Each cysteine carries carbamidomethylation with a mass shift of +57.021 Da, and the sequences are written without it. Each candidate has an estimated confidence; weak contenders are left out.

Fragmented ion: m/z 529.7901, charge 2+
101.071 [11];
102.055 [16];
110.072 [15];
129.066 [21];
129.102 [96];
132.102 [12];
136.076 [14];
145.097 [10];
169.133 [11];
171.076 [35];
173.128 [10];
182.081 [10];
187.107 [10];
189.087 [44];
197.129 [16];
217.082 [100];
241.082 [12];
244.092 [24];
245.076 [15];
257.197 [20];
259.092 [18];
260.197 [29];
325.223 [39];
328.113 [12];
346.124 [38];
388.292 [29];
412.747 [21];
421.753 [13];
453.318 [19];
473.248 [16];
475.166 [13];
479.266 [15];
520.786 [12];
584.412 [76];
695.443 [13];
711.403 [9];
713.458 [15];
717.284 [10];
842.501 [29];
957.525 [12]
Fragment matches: E immonium = 102.055; y1 = 132.102; internal PV-CO = 169.133; a2 = 189.087; internal PV = 197.129; b2 = 217.082; internal EE-H2O = 241.082; internal DE = 245.076; internal KK = 257.197; internal EE = 259.092; y2 = 260.197; internal PVK = 325.223; b3-H2O = 328.113; b3 = 346.124; y3 = 388.292; y7-H2O^2+ = 412.747; y7^2+ = 421.753; internal PVKK = 453.318; b4 = 475.166; y8^2+ = 479.266; precursor-H2O^2+ = 520.786; y5 = 584.412; y6-H2O = 695.443; y6 = 713.458; y7 = 842.501; y8 = 957.525
Rank 1: TDEEPVKKL (0.99)
Modified residues: none
Theoretical neutral mass: 1057.5655 Da
Precursor mass error: +0.1 ppm
Share of listed intensity explained: 69%
Protein match: Heterogeneous nuclear ribonucleoprotein D-like (HNRNPDL, O14979)
Taxon: Homo sapiens
Measured neutral mass: 1057.566 Da

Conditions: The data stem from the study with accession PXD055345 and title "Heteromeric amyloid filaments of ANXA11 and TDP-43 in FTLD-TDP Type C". Sample: Homo sapiens. Experimental condition: material: prefrontal cortex, sarkosyl-insoluble filament extract; clinical group: FTLD-TDP type C; extract: sarkosyl-insoluble, chymotrypsin digest; fraction: 1. Digest: chymotrypsin. MS2 spectra: HCD, acquired on Q Exactive Plus.